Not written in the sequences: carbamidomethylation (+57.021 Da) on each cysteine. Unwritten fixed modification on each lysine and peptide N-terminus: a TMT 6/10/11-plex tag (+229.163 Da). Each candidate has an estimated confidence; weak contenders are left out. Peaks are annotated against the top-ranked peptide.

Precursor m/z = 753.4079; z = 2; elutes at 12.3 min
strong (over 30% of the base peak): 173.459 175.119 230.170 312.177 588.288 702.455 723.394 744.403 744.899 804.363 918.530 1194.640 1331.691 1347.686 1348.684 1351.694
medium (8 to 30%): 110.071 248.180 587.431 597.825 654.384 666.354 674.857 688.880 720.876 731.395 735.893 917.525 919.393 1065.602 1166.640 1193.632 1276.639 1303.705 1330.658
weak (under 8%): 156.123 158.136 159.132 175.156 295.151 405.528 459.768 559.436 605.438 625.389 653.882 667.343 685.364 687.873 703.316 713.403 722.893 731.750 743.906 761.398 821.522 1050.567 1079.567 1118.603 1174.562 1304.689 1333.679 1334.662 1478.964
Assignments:
m/z 175.119: y1+
m/z 312.177: y2+
m/z 588.288: y4+
m/z 703.316: y5+
m/z 804.363: y6+
m/z 919.393: y7+
m/z 587.431: b1+
m/z 702.455: b2+
m/z 918.530: b4+
m/z 459.768: b4++
m/z 1065.602: b5+
m/z 1194.640: b6+
m/z 597.825: b6++
m/z 1331.691: b7+
m/z 666.354: b7++
m/z 295.151: y2-NH3+
m/z 559.436: a1+
m/z 1166.640: a6+
m/z 1303.705: a7+
m/z 744.403: parent-H2O++
m/z 744.899: parent-NH3++
m/z 110.071: imm(H)
m/z 230.170: cleaved tag
Leading candidate: KDTDFEHR
Posterior probability: 99%
Other candidates: none close
Modified residues: only the fixed ones
Chemical formula: C60[13C]8H106N16[15N]2O20
Theoretical neutral mass: 1504.8040 Da
Intensity explained: 60%
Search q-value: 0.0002
Protein's organism: Homo sapiens
Neutral mass: 1504.801 Da

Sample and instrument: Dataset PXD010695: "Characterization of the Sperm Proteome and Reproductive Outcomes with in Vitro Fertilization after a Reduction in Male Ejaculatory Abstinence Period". organism=Homo sapiens. The peptides result from digestion with trypsin. The fragmentation method was HCD, and the measurements were made on Orbitrap Fusion.